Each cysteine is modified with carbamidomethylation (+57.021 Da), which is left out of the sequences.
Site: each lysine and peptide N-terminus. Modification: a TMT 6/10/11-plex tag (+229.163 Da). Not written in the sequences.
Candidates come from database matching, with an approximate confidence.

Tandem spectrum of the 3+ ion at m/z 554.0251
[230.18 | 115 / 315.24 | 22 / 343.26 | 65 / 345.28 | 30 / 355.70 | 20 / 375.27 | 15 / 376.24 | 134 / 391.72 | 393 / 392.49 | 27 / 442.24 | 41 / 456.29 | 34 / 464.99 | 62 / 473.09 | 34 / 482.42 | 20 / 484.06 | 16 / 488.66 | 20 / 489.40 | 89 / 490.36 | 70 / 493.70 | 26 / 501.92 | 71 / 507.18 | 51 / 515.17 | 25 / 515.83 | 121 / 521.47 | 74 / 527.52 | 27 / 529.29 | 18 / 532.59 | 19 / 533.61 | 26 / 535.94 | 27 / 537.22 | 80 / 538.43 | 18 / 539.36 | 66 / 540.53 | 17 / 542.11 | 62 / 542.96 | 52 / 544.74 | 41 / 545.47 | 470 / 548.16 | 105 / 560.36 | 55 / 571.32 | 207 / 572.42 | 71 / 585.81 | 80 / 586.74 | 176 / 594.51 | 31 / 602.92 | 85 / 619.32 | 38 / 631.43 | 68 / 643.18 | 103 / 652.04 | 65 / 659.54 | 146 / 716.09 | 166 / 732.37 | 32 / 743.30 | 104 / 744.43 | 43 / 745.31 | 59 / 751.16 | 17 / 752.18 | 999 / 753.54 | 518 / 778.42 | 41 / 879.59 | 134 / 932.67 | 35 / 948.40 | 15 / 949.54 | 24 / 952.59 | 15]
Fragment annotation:
m/z 376.24: y1
m/z 489.40: y2
m/z 732.37: y4
m/z 545.47: y5²⁺
m/z 602.92: y6²⁺
m/z 659.54: y7²⁺
m/z 343.26: b1
m/z 456.29: b2
m/z 571.32: b3
m/z 464.99: b4²⁺
m/z 586.74: b6²⁺
m/z 643.18: b7²⁺
m/z 315.24: a1
m/z 548.16: prec-H2O³⁺
m/z 572.42: b3 13C
Proposed peptides:
#1 IIDKENLK | 99%
PTMs: only the fixed ones
Formula: C67[13C]12H137N14[15N]3O20
Monoisotopic mass: 1659.0539 Da
Error: -0.3 ppm
Bonds covered: 6 of 7
Protein: EF-hand calcium-binding domain-containing protein 5 (EFCAB5, A4FU69)
Species: Homo sapiens
Neutral mass: 1659.053 Da

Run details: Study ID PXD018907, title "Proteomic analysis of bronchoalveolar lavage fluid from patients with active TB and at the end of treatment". The sample was prepared from Homo sapiens. Exploratory study of the host proteome in bronchoalveolar lavage fluid supernatant from tuberculosis patients, comparing active pretreatment TB cases with clinically cured patients at the end of standard 6-month therapy (one of whom later relapsed). All ten patient samples were multiplexed in a single TMT 10-plex set and fractionated into 10 fractions before LC-MS. The sample: material: bronchoalveolar lavage fluid supernatant; mixed groups: active TB pretreatment and end of treatment in one TMT set; extract: albumin and IgG depleted, C18 StageTip fractionated peptides; fraction: fraction 7. Enzyme: trypsin. Instrument: Orbitrap Fusion Lumos; fragmentation: CID. Fragments were measured at unit resolution, so match them within 0.5 m/z.